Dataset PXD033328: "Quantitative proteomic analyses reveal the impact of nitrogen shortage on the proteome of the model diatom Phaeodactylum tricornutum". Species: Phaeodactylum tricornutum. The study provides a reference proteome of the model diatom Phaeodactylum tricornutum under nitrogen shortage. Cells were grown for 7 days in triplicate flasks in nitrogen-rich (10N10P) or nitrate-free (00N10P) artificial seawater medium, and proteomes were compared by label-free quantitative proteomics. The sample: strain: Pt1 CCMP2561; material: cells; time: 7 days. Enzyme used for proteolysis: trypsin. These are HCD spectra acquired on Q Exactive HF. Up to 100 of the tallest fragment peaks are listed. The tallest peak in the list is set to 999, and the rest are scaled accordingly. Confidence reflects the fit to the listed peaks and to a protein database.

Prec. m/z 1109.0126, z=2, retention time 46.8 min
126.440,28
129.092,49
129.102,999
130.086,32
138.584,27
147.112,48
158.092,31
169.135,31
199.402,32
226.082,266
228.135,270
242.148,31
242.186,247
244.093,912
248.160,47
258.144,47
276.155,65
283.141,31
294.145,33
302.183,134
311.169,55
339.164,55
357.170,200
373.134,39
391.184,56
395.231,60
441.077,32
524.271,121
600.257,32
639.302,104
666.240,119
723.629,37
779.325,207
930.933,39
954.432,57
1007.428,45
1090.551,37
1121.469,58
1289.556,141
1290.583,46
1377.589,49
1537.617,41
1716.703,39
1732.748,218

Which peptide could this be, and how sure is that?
{"ENLKPVC(cam)SPANLDLC(cam)DDEK": "99%"}

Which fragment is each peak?
y1-H2O+ at 129.102 | y1-NH3+ at 130.086 | y1+ at 147.112 | b2-H2O+ at 226.082 | int NL at 228.135 | int LK at 242.186 | b2+ at 244.093 | y2-H2O+ at 258.144 | y2+ at 276.155 | int PAN at 283.141 | b3-H2O+ at 339.164 | b3+ at 357.170 | y3+ at 391.184 | y5+ at 666.240 | y6+ at 779.325 | y16++ at 930.933 | y8+ at 1007.428 | y9+ at 1121.469 | y11+ at 1289.556 | y15+ at 1732.748

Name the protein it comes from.
Thioredoxin domain-containing protein (PTTT1_LOCUS926, A0A8J9T430), residues 76 to 94.

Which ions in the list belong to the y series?
y1, y2, y3, y5, y6, y8, y9, y11, y15 and y16.

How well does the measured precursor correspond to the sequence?
Calculated m/z 1109.0117 implies an error of +0.8 ppm.

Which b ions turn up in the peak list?
b2 and b3.